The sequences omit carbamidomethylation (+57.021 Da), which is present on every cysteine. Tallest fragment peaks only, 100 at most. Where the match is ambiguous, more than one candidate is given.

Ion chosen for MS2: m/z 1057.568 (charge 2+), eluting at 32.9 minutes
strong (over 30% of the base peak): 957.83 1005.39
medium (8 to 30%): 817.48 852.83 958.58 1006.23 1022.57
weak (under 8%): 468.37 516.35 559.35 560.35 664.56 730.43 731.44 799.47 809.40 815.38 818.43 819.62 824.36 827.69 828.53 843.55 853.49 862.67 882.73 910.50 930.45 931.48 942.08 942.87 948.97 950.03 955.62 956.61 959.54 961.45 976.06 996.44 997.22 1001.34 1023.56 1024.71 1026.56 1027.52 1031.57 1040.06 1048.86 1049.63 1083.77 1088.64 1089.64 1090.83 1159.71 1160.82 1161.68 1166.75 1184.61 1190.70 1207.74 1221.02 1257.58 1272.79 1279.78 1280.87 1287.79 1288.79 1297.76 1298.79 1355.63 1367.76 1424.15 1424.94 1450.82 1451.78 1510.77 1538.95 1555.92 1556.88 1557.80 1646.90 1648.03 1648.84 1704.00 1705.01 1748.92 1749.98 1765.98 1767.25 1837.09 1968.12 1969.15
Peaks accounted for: 559.35 is y5 | 730.43 is y7 | 817.48 is y8 | 930.45 is y9 | 1031.57 is y10 | 1088.64 is y11 | 1159.71 is y12 | 1287.79 is y13 | 1450.82 is y14 | 1646.90 is y16 | 1704.00 is y17 | 852.83 is y17(2+) | 957.83 is y19(2+) | 955.62 is b9 | 1026.56 is b10 | 1297.76 is b13 | 1555.92 is b16 | 1765.98 is b18 | 1837.09 is b19 | 1968.12 is b20 | 1367.76 is b14-NH3 | 1048.86 is precursor-H2O(2+) | 560.35 is y5 isotope | 731.44 is y7 isotope | 818.43 is y8 isotope | 931.48 is y9 isotope | 1089.64 is y11 isotope | 1160.82 is y12 isotope | 1288.79 is y13 isotope | 1298.79 is b13 isotope | 1451.78 is y14 isotope | 1556.88 is b16 isotope | 1648.03 is y16 isotope | 1705.01 is y17 isotope | 1969.15 is b20 isotope
Candidate: LSPLGPVYQAGTLSGNPIAMK - confident
PTMs: none
Molecular formula: C95H156N24O28S
Bonds covered: 15 of 20
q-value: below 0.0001
Order taken from the database: L1-S2, P3-L4, P6-V7, G15-N16, P17-I18

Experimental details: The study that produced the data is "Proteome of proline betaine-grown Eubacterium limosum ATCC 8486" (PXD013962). Organism: Eubacterium limosum. The study asks which enzymes let the human gut acetogen Eubacterium limosum demethylate proline betaine to N-methyl proline. Cells grown on defined medium with proline betaine were profiled by proteomics, and the proteomes were compared with lactate-grown cells to find the proline betaine:tetrahydrofolate methyltransferase system. The sample: strain: ATCC 8486; material: cells; medium: defined medium with 50 mM proline betaine; treatment: growth substrate proline betaine. The proteins underwent trypsin digestion. Mass spectrometer used: Orbitrap Fusion. Fragments were measured at unit resolution, so match them within 0.5 m/z.